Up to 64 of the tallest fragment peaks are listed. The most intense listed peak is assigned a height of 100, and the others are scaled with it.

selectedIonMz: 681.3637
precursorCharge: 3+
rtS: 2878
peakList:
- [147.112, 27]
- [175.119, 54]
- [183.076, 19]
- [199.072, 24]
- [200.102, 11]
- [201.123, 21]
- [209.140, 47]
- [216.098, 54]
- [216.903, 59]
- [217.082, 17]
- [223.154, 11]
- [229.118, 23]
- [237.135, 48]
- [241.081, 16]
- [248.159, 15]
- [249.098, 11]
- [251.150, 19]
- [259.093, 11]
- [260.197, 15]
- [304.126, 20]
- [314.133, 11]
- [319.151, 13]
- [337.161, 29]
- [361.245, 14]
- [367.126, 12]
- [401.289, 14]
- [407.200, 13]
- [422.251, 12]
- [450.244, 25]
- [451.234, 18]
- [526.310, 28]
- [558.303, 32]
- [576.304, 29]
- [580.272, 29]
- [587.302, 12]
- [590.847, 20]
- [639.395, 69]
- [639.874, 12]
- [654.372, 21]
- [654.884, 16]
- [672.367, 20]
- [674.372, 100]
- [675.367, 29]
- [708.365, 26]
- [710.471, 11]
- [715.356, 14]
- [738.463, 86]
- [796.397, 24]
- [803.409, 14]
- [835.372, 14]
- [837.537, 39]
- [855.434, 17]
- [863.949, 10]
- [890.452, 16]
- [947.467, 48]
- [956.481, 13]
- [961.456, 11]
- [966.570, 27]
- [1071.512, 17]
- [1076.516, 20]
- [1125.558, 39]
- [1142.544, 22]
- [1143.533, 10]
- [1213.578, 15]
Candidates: {"GRAQLIVVEEGSEPSELTK": "99%"}
Bonds covered: 12 of 18 | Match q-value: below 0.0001 | Order not fixed by the main ion series: G1-L5, P14-E16
Matched peaks: 147.112 -> y1; 237.135 -> y4-17^2+; 248.159 -> y2; 314.133 -> int. SEP; 361.245 -> y3; 526.310 -> b5; 639.395 -> b6; 674.372 -> y6; 675.367 -> prec-18^3+; 710.471 -> a7; 738.463 -> b7; 803.409 -> y7; 837.537 -> b8; 890.452 -> y8; 947.467 -> y9; 966.570 -> b9; 1076.516 -> y10
Likely interfering peptide: AQHLHQLAADTFKEFER (3+, m/z 681.01): 175.119 -> y1; 200.102 -> b2; 337.161 -> b3; 450.244 -> b4; 580.272 -> y4; 587.302 -> b5; 708.365 -> y5; 855.434 -> y6; 956.481 -> y7; 1071.512 -> y8; 1142.544 -> y9; 1213.578 -> y10

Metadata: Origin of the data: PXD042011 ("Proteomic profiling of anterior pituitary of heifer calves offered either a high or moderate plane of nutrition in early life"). Organism(s): Bos taurus. The sample: material: anterior pituitary; time: 21 weeks of age. Digestion was done with trypsin. Note that the data were acquired on Q Exactive HF with HCD fragmentation.